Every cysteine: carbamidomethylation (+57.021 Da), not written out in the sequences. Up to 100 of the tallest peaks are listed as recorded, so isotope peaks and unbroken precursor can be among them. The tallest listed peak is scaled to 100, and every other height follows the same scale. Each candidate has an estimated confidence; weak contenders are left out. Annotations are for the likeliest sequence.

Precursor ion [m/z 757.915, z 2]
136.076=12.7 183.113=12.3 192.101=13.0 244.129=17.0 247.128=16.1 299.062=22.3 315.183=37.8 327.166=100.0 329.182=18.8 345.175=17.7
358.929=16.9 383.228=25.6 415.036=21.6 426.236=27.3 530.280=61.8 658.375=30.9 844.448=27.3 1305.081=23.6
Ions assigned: 247.128 (y2) | 530.280 (y5) | 658.375 (y6) | 844.448 (y7) | 244.129 (b3) | 345.175 (b4) | 327.166 (b4-H2O) | 426.236 (b5-H2O) | 315.183 (int WK) | 329.182 (int TVQ) | 383.228 (int PSVV)
Proposed peptide: SGVTVQVWKPSVVE
Probability: 90%
PTMs: none; Formula: C69H111N17O21; Calculated mass: 1513.8140 Da; Backbone bonds with an ion: 6 of 13; Organism: Mus musculus; Observed mass: 1513.815 Da; Cleavage: one end was not made by the enzyme; Stretches of unproven order: S1-V3, V5-V7, P10-V12, V13-E14

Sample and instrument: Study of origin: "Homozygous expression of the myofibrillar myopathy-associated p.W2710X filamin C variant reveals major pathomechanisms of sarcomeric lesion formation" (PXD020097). Sample organism: Mus musculus. Laser microdissection of type I and II soleus fiber sarcoplasm; formic acid lysis, reduction/alkylation, tryptic digestion; ~200 ng peptides on UltiMate 3000 nano LC coupled to Q Exactive, label-free DDA; Mascot search, spectral counting. Conditions of this sample: material: soleus muscle fiber sarcoplasm, laser-microdissected; extract: tryptic digest. Proteins were subjected to digestion with trypsin. The mass spectrometer used for acquisition was Q Exactive.